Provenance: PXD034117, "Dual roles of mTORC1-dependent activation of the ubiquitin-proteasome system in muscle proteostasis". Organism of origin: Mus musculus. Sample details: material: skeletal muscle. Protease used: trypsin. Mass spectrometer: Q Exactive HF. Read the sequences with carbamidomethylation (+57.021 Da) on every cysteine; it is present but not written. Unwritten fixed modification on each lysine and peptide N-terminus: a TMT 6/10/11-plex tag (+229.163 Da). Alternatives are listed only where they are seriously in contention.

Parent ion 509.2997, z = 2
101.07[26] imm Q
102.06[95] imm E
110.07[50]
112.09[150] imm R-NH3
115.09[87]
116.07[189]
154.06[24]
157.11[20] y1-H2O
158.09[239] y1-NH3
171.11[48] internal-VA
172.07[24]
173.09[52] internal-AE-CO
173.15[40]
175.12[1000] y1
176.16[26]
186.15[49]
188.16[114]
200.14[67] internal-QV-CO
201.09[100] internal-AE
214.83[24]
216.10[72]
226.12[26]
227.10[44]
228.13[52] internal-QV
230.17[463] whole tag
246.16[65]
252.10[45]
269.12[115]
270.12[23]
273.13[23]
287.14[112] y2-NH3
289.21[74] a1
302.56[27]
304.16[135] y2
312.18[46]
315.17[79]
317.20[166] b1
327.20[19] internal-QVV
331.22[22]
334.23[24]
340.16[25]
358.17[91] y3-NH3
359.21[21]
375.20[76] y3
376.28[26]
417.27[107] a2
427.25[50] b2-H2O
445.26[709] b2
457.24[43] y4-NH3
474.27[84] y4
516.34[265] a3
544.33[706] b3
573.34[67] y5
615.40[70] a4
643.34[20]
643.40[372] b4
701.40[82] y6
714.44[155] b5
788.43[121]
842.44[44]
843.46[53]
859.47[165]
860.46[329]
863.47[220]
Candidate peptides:
  SQVVAER [0.99]
Calculated mass: 1016.5817 Da
Mass error: +3.0 ppm
Explained intensity: 72%
Backbone bonds with an ion: 6 of 6
From protein: Coronin-6 (Coro6, Q920M5)
Order taken from the database: none